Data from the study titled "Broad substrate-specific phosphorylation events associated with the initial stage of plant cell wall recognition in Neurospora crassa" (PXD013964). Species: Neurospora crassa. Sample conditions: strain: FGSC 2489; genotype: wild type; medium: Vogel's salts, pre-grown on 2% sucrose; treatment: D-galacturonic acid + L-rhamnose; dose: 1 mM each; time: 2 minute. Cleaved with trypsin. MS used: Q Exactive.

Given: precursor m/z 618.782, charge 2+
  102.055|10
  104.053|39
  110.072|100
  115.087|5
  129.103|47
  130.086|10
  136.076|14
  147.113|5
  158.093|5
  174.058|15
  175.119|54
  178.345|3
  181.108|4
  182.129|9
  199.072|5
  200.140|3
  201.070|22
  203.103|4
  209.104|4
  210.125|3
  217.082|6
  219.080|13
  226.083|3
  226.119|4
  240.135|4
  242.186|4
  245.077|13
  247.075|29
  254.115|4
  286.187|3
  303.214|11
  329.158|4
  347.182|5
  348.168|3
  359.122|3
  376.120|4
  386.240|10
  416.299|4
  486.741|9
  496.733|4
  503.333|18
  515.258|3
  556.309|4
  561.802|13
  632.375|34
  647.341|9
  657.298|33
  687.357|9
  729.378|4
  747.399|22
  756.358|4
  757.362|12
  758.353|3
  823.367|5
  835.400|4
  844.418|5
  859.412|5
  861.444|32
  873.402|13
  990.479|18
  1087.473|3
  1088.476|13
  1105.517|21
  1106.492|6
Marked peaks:
| m/z | ion |
|---|---|
| 175.119 | y_1 +R |
| 303.214 | y_2 +K |
| 416.299 | y_3 +L |
| 503.333 | y_4 +S |
| 632.375 | y_5 +E |
| 747.399 | y_6 +D |
| 861.444 | y_7 +N |
| 990.479 | y_8 +E |
| 1105.517 | y_9 +D |
| 247.075 | b_2 +MD |
| 376.120 | b_3 +E |
| 158.093 | y_1-NH3 |
| 286.187 | y_2-NH3 |
| 844.418 | y_7-NH3 |
| 486.741 | y_8-H2O 2+ |
| 1088.476 | y_9-NH3 |
| 219.080 | a_2 |
| 199.072 | int ES-H2O |
| 217.082 | int ES |
| 242.186 | int LK |
| 245.077 | int DE |
| 359.122 | int DEN |
| 102.055 | Imm-E |
| 104.053 | Imm-M |
Best match: MDENDESLKR 99%
Elemental formula: C48H81N15O21S
Intensity explained: 47%
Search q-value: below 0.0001
Source protein: Rho GDP-dissociation inhibitor (rdi-1, Q7RVX7)
Residues: 32-41
Order not shown by the fragments: none